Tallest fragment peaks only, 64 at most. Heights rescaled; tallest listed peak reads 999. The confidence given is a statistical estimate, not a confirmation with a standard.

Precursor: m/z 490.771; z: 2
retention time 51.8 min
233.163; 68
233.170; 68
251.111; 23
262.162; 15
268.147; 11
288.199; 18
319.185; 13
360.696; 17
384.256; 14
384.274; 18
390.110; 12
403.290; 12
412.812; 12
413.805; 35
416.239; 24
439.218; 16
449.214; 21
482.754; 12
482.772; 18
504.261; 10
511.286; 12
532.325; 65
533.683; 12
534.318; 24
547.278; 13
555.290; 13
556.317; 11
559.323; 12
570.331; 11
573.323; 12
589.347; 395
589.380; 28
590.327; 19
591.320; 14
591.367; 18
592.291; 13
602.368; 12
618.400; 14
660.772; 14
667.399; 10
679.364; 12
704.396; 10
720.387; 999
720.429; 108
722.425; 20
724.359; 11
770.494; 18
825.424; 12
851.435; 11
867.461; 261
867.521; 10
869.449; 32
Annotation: a_2 (233.163), y_2 (288.199), y_6^2 (360.696), y_3-NH3 (384.256), b_4 (449.214), y_4 (532.325), y_5 (589.347), y_6 (720.387), y_7 (867.461)
Best candidate: LFMGMLLR
Confidence: 98%
Modifications: none
Elemental formula: C45H77N11O9S2
Monoisotopic mass: 979.5347 Da
Share of listed intensity explained: 70%
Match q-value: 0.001
Protein: Polyketide cyclase-dehydrase/lipid transport protein (CCNA_00493, A0A0H3C5J0)
Location: 109-116
Organism: Caulobacter vibrioides

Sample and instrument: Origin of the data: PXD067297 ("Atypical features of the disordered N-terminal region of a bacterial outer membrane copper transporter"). Sample species: Caulobacter vibrioides NA1000. Sample conditions: strain: NA1000; medium: PYE. Digested with trypsin. Acquired on timsTOF Pro.